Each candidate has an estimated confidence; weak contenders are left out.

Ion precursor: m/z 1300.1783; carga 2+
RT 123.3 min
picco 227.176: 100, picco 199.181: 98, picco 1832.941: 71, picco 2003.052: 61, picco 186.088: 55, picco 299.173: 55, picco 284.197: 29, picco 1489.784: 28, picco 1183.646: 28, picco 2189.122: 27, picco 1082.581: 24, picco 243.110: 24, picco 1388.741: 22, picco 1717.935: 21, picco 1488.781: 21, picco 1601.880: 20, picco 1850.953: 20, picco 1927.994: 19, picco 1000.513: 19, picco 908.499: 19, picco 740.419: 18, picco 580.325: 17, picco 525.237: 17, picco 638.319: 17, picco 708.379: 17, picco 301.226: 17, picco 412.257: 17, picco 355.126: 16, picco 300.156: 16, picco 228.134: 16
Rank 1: LLGQGEGIDDLTGFTPHVFVQSLVG
Reliability: fairly high, 90%
PTMs: none; Formula: C118H183N29O37; Calculated mass: 2598.3330 Da; Mass error: +3.5 ppm; Cleavages seen: 8 of 24; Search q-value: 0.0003; Neutral mass: 2598.342 Da; Order not shown by the fragments: G5-D10, T12-F14, P16-V18, F19-G25
Annotated peaks:
- internal GQ, 186.09
- a2+, 199.18
- b2+, 227.18
- internal VQ, 228.13
- internal GQG, 243.11
- b3+, 284.20
- internal LGQ, 299.17
- internal EGI, 300.16
- b4+, 412.26
- internal PHVFV, 580.33
- b7-NH3+, 638.32
- internal PHVFVQ, 708.38
- y10+, 1082.58
- y11+, 1183.65
- y14+, 1488.78
- y14+ iso1, 1489.78
- y15+, 1601.88
- b18-H2O+, 1832.94
- b18+, 1850.95
- y18-NH3+, 1927.99

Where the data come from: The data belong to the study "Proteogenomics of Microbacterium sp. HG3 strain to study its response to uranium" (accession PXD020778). The sample under study is from Microbacterium sp. Sample conditions: strain: HG3. Proteins were proteolysed with trypsin. Spectra were acquired on Q Exactive HF.